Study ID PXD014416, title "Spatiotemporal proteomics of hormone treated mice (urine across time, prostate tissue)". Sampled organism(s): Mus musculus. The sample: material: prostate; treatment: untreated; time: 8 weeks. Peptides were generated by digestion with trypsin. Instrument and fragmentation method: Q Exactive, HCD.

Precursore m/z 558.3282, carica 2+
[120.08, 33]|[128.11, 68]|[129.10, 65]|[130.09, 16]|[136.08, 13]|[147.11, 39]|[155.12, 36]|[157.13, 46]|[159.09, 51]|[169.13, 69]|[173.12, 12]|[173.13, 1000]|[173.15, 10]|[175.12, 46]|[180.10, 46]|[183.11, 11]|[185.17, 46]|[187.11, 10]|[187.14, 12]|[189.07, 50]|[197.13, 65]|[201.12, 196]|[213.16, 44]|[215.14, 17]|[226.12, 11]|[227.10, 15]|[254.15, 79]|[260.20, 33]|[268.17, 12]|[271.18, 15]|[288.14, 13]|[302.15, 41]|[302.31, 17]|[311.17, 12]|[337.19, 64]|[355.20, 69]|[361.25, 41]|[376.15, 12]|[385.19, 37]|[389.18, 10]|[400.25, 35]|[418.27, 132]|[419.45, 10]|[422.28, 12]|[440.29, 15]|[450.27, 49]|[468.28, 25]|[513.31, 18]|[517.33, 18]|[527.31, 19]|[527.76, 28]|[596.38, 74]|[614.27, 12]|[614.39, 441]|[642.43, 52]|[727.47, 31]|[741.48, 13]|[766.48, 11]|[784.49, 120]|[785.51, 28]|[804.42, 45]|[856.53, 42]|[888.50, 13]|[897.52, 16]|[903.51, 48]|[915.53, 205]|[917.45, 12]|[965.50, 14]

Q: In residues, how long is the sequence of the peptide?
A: Length: 11 residues.

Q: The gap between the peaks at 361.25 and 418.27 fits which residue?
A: Measured gap 57.02 versus residue mass 57.02: a match to glycine (G).

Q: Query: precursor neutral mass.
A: 1114.642 Da, from (m/z − 1.00728) × 2.

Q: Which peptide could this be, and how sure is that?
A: TVMGLPVGTLK (confidence 0.99)

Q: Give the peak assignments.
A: 129.10 y1-H2O, 130.09 y1-NH3, 147.11 y1, 169.13 int(PV-CO), 173.13 a2, 183.11 b2-H2O, 187.14 int(TL-CO), 189.07 int(MG), 197.13 int(PV), 201.12 b2, 215.14 int(TL), 254.15 int(PVG), 260.20 y2, 268.17 int(GLP), 288.14 int(VMG), 302.15 int(MGL), 355.20 int(PVGT), 361.25 y3, 389.18 b4, 400.25 y4-H2O, 418.27 y4, 468.28 int(PVGTL), 517.33 y5, 596.38 y6-H2O, 614.39 y6, 727.47 y7, 766.48 y8-H2O, 784.49 y8, 897.52 y9-H2O, 915.53 y9